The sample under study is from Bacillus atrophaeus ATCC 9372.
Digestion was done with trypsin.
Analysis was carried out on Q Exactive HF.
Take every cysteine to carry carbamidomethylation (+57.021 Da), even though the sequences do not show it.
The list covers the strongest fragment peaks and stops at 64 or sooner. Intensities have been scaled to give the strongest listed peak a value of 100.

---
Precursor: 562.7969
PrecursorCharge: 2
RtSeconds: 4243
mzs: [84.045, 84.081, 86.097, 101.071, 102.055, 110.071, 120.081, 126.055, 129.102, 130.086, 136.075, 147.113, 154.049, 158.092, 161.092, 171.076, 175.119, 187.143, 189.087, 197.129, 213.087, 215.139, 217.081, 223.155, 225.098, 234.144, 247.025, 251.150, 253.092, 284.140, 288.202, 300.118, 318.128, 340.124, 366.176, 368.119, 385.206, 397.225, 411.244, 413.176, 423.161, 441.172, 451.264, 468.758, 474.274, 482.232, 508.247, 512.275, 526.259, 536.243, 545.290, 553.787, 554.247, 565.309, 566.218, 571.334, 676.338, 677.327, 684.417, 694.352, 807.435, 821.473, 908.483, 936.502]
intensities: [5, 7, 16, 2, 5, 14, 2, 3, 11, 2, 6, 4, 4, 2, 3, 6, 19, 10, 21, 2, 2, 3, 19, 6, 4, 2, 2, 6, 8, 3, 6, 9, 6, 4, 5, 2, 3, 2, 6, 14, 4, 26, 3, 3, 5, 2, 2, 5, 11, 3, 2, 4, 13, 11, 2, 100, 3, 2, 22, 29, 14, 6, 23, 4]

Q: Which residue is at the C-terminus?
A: R = arginine.

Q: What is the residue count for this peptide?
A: Residues: 9.

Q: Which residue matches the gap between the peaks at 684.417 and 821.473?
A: The match is histidine (H): gap 137.056, residue mass 137.059.

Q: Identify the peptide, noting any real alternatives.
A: TSDHIPWLR - 99%

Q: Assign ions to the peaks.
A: 175.119 y1 | 288.202 y2 | 571.334 y4 | 684.417 y5 | 821.473 y6 | 411.244 y6²⁺ | 936.502 y7 | 468.758 y7²⁺ | 512.275 y8²⁺ | 189.087 b2 | 441.172 b4 | 158.092 y1-NH3 | 171.076 b2-H2O | 423.161 b4-H2O | 536.243 b5-H2O | 161.092 a2 | 413.176 a4 | 553.787 precursor-H2O²⁺ | 223.155 HI-CO internal | 225.098 DH-CO internal | 251.150 HI internal | 253.092 DH internal | 284.140 PW internal | 340.124 SDH internal | 366.176 DHI internal | 397.225 IPW internal | 86.097 L/I immonium | 110.071 H immonium
Likely also present: SETLENYIR (2+, m/z 562.78): 217.081 b2 | 318.128 b3 | 451.264 y3 | 565.309 y4 | 694.352 y5 | 807.435 y6 | 908.483 y7